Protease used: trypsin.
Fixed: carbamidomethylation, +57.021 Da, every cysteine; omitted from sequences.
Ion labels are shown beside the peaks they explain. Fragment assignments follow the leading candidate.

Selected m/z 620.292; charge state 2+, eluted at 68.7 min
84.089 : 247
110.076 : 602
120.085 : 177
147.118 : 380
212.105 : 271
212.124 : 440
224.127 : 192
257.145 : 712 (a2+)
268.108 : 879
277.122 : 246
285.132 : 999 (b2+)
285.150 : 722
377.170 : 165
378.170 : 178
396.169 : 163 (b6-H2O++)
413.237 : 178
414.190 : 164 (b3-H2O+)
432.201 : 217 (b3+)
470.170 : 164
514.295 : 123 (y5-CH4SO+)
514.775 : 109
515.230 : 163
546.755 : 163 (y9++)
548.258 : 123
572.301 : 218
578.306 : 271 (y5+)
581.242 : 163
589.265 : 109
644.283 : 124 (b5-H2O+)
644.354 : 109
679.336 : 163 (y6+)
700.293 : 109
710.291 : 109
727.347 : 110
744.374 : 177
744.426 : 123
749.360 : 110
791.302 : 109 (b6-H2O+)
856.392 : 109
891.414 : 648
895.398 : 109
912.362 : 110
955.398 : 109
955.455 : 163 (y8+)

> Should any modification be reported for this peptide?
Yes - oxidation on M6.

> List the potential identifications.
FHFETM(+15.99)QGVK [firm]

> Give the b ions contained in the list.
b2 and b3.

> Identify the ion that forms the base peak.
mz=285.132; ion=b2+; description=the first 2 residues (FH), charge 1+

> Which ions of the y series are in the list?
y5, y6, y8 and y9.